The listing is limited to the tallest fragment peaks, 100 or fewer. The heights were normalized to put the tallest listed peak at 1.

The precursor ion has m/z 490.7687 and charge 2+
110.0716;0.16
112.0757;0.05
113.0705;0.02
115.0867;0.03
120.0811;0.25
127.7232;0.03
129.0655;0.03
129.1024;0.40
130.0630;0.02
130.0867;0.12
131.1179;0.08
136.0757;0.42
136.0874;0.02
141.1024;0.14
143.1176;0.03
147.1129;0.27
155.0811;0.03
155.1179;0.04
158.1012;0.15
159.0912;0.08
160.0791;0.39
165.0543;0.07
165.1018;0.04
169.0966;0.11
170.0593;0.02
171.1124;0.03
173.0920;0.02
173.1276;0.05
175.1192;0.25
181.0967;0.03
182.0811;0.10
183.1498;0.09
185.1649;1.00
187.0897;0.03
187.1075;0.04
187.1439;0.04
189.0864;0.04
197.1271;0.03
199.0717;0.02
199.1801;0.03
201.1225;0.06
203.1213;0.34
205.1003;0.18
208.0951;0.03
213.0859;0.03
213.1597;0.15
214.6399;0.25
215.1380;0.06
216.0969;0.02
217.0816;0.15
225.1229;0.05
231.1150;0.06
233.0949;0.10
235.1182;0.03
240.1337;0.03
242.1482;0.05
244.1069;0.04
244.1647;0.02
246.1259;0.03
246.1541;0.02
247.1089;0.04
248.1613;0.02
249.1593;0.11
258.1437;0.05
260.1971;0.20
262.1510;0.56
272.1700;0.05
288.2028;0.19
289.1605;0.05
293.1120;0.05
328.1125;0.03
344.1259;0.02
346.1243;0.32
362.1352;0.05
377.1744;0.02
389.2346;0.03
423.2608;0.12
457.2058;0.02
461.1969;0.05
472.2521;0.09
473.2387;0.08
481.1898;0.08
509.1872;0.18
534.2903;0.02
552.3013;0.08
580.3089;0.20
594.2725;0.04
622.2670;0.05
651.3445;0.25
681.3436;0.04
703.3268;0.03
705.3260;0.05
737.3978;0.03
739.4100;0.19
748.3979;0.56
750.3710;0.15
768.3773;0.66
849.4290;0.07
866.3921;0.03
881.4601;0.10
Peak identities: 129.1024 y1-H2O, 130.0867 y1-NH3, 136.0757 imm. Y, 147.1129 y1, 185.1649 a2, 213.1597 b2, 260.1971 y2, 328.1125 internal SEE-H2O, 346.1243 internal SEE, 423.2608 y3, 509.1872 internal SEEY, 534.2903 y4-H2O, 552.3013 y4, 681.3436 y5, 703.3268 b6-H2O, 750.3710 y6-H2O, 768.3773 y6, 881.4601 y7
Ranking:
#1 VISEEYIK - confident, 99%
PTMs: none | Elemental formula: C45H73N9O15 | Calculated monoisotopic mass: 979.5226 Da | Intensity explained: 38% | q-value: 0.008 | Source protein: Archaemetzincin-2 (Amz2, Q400C8) | Species: Mus musculus | Residues whose order the peaks leave open: none

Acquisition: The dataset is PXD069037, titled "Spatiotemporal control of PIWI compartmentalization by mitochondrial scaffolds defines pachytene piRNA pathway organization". The sample material stems from Mus musculus. Sample details: material: testis; genotype: wild type; time: adult; extract: immunoprecipitate. Enzymatic digestion was performed using trypsin. The mass spectrometer used for acquisition was Q Exactive. Fragments with a clear isotope pattern were recalculated as singly charged ions.